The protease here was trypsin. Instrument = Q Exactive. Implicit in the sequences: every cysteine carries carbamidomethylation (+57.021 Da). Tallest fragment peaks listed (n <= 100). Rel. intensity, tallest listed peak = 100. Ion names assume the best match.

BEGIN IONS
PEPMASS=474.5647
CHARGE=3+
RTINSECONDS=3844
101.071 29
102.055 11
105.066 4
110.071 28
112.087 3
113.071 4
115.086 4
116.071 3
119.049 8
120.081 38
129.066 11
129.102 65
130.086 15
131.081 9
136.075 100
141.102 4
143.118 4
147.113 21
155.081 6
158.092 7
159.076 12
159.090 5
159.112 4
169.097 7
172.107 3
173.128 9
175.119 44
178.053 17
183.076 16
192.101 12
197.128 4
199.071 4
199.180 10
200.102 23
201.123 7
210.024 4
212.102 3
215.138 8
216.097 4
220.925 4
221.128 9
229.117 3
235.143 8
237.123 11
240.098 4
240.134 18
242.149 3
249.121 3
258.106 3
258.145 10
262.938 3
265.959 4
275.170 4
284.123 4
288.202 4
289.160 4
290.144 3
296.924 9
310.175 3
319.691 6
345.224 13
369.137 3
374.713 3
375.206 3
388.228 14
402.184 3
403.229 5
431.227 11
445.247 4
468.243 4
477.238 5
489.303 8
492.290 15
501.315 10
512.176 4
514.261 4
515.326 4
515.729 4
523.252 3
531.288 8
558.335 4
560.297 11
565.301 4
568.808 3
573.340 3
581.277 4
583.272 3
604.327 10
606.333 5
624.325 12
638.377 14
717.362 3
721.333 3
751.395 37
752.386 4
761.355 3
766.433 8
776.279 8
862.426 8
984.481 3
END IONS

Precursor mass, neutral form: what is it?
1420.672 Da, which is the difference m/z − 1.00728 multiplied by 3.

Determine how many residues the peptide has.
A total of 12 residues.

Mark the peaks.
ion	m/z
y(1)+	175.12
y(2)+	288.20
y(3)+	345.22
y(4)+	492.29
y(5)+	606.33
b(2)+	258.15
y(1)-NH3+	158.09
y(6)-NH3+	717.36
b(2)-H2O+	240.13
b(3)-H2O++	169.10
b(5)-H2O+	523.25
a(1)+	102.06
Q immonium	101.07
R-NH3 immonium	112.09
F immonium	120.08

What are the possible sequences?
- EKPADM(ox)QNFGLR	very high, 99%